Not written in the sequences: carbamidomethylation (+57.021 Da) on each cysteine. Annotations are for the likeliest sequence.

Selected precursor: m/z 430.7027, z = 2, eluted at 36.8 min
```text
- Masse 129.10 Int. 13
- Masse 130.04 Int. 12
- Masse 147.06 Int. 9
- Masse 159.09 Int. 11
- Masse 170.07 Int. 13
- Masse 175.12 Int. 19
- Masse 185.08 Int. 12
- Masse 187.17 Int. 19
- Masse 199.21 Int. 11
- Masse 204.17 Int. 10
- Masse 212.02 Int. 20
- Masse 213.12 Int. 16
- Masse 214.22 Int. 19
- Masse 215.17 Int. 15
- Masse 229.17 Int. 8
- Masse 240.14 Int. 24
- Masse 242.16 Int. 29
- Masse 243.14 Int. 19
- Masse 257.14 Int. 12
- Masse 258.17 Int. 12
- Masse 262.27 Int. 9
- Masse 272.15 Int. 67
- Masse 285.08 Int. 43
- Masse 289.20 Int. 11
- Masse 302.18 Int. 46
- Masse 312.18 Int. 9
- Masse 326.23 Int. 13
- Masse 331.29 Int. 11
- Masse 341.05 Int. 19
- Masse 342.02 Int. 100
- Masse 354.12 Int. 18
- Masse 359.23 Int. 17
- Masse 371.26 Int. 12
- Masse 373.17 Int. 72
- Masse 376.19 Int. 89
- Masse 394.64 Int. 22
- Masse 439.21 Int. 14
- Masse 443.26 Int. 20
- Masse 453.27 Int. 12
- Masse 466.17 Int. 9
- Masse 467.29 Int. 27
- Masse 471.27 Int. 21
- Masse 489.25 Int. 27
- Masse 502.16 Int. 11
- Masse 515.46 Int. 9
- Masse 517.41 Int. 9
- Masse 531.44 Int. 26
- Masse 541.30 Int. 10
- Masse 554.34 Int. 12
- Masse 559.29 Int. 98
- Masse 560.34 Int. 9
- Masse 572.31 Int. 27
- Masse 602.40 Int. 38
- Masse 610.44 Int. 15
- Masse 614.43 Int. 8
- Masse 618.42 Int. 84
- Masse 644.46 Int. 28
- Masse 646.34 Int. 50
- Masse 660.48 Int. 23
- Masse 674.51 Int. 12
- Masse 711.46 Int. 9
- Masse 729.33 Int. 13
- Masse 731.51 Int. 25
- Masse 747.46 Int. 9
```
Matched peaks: 175.12 y1 +R, 272.15 y2 +P, 373.17 y3 +T, 559.29 y5 +GE, 302.18 b2 +WD, 359.23 b3 +G, 541.30 y5-H2O, 341.05 b3-H2O, 560.34 y5 13C
Best match: WDGETPR
Confidence: 99%
Mods: none
Elemental formula: C37H53N11O13
Calculated mass: 859.3824 Da
Precursor mass error: +9.8 ppm
Organism: Leishmania donovani
Observed mass: 859.391 Da
Residues whose order the peaks leave open: W1-D2

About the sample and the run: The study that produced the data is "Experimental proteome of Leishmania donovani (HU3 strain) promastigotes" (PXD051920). The sample under study is from Leishmania donovani. The sample: strain: HU3; material: promastigote cells; time: mid-logarithmic growth phase; medium: RPMI with 10% fetal bovine serum and hemin. Proteolytic enzyme: trypsin. Instrument used: LTQ Orbitrap Velos. Expect fragment mass errors of up to 0.5 m/z.